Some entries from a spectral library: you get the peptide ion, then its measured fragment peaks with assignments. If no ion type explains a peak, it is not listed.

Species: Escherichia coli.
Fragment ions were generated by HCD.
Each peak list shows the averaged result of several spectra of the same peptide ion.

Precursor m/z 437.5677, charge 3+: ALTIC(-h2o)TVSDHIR
726.378 | 14 <y6>
627.320 | 46 <y5>
540.286 | 9 <y4>
425.263 | 20 <y3>
288.202 | 12 <y2>
213.134 | 16 <y3++>
185.128 | 25 <b2>
175.119 | 41 <y1>
157.133 | 100 <a2>
110.071 | 82 <imm(H)>
ID confidence: high